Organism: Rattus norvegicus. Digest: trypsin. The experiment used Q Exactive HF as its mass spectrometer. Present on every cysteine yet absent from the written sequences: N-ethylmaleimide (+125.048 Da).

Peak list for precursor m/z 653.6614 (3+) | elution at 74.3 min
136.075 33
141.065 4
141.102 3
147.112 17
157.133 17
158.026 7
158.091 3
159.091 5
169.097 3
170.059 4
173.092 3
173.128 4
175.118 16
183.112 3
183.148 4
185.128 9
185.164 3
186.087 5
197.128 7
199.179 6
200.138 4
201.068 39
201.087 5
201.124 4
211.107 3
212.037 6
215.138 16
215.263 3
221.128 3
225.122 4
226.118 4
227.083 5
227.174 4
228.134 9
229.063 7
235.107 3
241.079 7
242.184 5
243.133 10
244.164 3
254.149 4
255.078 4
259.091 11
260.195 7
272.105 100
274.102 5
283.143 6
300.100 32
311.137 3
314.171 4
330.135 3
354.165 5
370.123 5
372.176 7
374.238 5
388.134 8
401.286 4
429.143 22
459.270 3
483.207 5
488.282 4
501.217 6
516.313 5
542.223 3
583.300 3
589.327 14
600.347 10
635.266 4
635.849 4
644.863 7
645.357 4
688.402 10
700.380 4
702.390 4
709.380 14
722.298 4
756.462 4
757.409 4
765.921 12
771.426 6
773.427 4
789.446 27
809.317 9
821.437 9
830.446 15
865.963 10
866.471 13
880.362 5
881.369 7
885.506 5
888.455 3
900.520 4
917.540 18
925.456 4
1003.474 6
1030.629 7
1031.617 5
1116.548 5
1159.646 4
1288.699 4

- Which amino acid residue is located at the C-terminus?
  K, lysine.

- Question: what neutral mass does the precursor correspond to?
  Take the m/z, subtract 1.00728, multiply what remains by 3, and you get 1957.962 Da.

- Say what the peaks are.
  147.112 → y1
260.195 → y2
374.238 → y3
488.282 → y4
589.327 → y5
688.402 → y6
789.446 → y7
917.540 → y8
459.270 → y8++
1030.629 → y9
1159.646 → y10
1288.699 → y11
644.863 → y11++
709.380 → y12++
765.921 → y13++
830.446 → y14++
865.963 → y15++
300.100 → b2
429.143 → b3
542.223 → b4
242.184 → y2-H2O
771.426 → y7-H2O
900.520 → y8-NH3
635.849 → y11-H2O++
700.380 → y12-H2O++
757.409 → y13-NH3++
821.437 → y14-H2O++
201.068 → a1
272.105 → a2
173.092 → int. AE-CO
173.128 → int. TV-CO
183.112 → int. TV-H2O
200.138 → int. NL-CO
201.087 → int. AE
201.124 → int. TV
215.138 → int. EL-CO
225.122 → int. EL-H2O
228.134 → int. NL
241.079 → int. EE-H2O
243.133 → int. EL
259.091 → int. EE
314.171 → int. AEL
354.165 → int. ELE-H2O
370.123 → int. EEE-H2O
372.176 → int. ELE
388.134 → int. EEE
501.217 → int. ELEE
866.471 → y15++ 13C

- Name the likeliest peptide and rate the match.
  CAELEEELKTVTNNLK
Certainty: 99%
Not ruled out: none in contention

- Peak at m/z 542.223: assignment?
  Identity of m/z 542.223: b4 - the first 4 residues (CAEL), charge 1+.

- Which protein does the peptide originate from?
  Tropomyosin alpha-1 chain (Tpm1, P04692), residues 190 to 205.

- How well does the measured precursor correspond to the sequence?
  With a calculated m/z of 653.6628, the error comes to -2.2 ppm.